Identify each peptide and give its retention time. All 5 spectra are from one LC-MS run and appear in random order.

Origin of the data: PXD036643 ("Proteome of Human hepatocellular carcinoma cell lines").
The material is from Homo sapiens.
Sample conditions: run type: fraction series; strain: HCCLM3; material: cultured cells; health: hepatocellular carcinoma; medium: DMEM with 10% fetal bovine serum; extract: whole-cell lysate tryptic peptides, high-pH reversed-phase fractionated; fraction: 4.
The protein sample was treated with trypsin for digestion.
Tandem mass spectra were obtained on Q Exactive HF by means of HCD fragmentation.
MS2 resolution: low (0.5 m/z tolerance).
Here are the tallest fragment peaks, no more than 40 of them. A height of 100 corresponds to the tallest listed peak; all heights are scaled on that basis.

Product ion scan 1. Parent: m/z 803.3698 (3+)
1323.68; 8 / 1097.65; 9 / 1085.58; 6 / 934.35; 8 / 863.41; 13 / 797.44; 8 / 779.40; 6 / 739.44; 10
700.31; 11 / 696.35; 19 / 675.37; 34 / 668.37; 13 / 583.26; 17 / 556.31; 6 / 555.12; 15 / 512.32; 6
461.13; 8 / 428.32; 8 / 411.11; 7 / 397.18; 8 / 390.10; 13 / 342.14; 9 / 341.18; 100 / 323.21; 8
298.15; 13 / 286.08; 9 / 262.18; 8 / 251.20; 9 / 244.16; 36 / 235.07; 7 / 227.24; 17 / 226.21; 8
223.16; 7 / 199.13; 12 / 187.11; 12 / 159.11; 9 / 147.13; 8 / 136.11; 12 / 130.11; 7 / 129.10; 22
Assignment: GEVC[Carbamidomethyl]HITC[Carbamidomethyl]KPEYAYGSAGSPPK
How sure: confident, 99%
Labelled peaks: [(129.10, "y1-18"), (136.11, "imm(Y)"), (147.13, "y1"), (159.11, "a2"), (187.11, "b2"), (226.21, "y2-18"), (227.24, "y2-17"), (244.16, "y2"), (286.08, "b3"), (323.21, "y3-18"), (341.18, "y3"), (428.32, "y4"), (583.26, "b5"), (668.37, "a6"), (696.35, "b6"), (700.31, "y8"), (779.40, "b7-18"), (863.41, "y9"), (934.35, "y10"), (1085.58, "b9"), (1097.65, "y11"), (1323.68, "y13")]
Elution time: 32.6 minutes

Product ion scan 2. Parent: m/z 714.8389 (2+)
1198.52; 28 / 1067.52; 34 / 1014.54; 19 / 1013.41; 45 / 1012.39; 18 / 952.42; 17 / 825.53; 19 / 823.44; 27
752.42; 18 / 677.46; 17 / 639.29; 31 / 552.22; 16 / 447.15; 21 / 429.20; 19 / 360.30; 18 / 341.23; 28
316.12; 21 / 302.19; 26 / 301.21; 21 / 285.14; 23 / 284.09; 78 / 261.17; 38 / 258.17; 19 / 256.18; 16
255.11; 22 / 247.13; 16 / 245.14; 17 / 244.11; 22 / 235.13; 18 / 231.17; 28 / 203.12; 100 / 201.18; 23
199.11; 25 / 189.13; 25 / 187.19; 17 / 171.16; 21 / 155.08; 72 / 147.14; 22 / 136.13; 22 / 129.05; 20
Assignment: VMMDEALSYLEK
How sure: confident, 99%
Labelled peaks: [(129.05, "y1-18"), (136.13, "imm(Y)"), (147.14, "y1"), (203.12, "a2"), (231.17, "b2"), (258.17, "y2-18"), (552.22, "y4"), (639.29, "y5"), (752.42, "y6"), (823.44, "y7"), (952.42, "y8"), (1012.39, "a9"), (1067.52, "y9"), (1198.52, "y10")]
Elution time: 68.7 minutes

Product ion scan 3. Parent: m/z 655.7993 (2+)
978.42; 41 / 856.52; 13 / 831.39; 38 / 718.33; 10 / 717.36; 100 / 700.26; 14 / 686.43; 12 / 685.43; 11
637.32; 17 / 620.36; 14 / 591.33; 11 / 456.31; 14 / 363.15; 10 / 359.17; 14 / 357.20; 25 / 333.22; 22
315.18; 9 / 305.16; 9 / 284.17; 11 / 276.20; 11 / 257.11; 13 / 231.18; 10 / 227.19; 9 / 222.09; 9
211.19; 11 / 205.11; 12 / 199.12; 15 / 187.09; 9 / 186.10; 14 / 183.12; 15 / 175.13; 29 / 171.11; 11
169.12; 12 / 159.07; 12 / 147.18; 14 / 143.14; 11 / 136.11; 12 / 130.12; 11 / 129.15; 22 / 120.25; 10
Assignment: FGQFNPGC[Carbamidomethyl]VER
How sure: confident, 99%
Labelled peaks: [(175.13, "y1"), (205.11, "b2"), (305.16, "a3"), (315.18, "b3-18"), (333.22, "b3"), (359.17, "y6^2"), (620.36, "y5"), (717.36, "y6"), (718.33, "y6 13C"), (831.39, "y7"), (978.42, "y8")]
Elution time: 42.0 minutes

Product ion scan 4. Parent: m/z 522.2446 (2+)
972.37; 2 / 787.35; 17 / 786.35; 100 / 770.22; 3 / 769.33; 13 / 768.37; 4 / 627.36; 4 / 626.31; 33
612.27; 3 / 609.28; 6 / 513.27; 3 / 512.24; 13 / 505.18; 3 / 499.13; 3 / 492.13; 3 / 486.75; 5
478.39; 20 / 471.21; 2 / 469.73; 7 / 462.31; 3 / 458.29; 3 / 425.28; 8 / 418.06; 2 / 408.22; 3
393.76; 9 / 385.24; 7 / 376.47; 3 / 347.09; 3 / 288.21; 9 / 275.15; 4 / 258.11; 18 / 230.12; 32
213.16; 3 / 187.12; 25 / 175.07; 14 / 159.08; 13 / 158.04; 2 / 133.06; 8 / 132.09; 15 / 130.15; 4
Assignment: AWC[Carbamidomethyl]NSHLR
How sure: confident, 99%
Labelled peaks: [(158.04, "y1-17"), (159.08, "imm(W)"), (175.07, "y1"), (230.12, "a2"), (258.11, "b2"), (288.21, "y2"), (393.76, "y6^2"), (408.22, "y3-17"), (418.06, "b3"), (425.28, "y3"), (486.75, "y7^2"), (512.24, "y4"), (609.28, "y5-17"), (626.31, "y5"), (627.36, "y5 13C"), (768.37, "y6-18"), (769.33, "y6-17"), (770.22, "y6-17 13C"), (786.35, "y6"), (787.35, "y6 13C"), (972.37, "y7")]
Elution time: 20.5 minutes

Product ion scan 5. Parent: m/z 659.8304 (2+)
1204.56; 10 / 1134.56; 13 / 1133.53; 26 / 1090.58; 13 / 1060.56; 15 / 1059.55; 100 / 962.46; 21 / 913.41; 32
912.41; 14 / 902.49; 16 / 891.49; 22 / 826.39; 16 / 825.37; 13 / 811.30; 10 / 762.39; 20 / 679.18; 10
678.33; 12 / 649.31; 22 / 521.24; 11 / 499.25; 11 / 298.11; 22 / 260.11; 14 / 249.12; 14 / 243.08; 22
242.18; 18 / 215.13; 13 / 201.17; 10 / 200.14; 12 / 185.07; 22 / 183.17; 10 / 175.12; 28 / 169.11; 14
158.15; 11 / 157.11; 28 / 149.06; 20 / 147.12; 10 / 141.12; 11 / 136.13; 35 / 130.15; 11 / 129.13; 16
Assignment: MQPAEIQFAQR
How sure: confident, 99%
Labelled peaks: [(157.11, "y1-18"), (175.12, "y1"), (242.18, "b2-18"), (243.08, "b2-17"), (260.11, "b2"), (521.24, "y4"), (649.31, "y5"), (762.39, "y6"), (891.49, "y7"), (962.46, "y8"), (1059.55, "y9"), (1060.56, "y9 13C")]
Elution time: 42.3 minutes